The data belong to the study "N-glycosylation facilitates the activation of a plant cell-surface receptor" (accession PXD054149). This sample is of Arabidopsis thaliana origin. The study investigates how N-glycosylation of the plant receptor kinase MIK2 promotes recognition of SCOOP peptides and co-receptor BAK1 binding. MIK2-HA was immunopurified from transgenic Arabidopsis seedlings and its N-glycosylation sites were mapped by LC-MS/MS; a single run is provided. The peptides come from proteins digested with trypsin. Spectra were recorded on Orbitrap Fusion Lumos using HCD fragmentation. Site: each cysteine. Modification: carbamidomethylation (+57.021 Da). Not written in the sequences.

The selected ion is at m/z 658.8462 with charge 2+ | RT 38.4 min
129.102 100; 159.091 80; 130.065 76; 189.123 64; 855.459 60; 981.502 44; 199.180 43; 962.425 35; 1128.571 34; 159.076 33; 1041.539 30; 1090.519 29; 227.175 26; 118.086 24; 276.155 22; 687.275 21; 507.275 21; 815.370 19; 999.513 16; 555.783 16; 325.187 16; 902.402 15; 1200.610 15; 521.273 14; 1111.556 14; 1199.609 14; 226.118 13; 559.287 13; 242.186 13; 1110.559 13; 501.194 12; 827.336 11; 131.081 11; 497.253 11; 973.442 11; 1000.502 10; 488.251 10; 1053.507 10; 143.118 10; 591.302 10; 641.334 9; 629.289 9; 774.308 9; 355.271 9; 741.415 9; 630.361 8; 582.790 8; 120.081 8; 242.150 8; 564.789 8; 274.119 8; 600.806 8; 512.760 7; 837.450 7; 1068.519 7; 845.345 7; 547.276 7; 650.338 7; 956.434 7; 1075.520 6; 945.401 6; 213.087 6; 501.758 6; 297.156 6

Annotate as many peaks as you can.
mz,ion
118.086,y_1
189.123,y_2
276.155,y_3
962.425,y_9
1090.519,y_10
227.175,b_2
355.271,b_3
741.415,b_7
855.459,b_8
1041.539,b_9
521.273,b_9++
1128.571,b_10
564.789,b_10++
1199.609,b_11
945.401,y_9-NH3
837.450,b_8-H2O
512.760,b_9-NH3++
1110.559,b_10-H2O
555.783,b_10-H2O++
591.302,b_11-H2O++
199.180,a_2
650.338,precursor-NH3++
131.081,internal SA-CO
159.076,internal SA
213.087,internal PD
242.186,internal LK
274.119,internal WS
501.194,internal PDSSN
687.275,internal PDSSNW
159.091,immonium W
1111.556,b_10-H2O M+1
1200.610,b_11 M+1

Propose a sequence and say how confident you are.
LLKPDSSNWSAV (prob. 99%)

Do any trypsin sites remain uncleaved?
Zero.

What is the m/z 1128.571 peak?
m/z 1128.571, ion b_10, the first 10 residues (LLKPDSSNWS), charge 1+.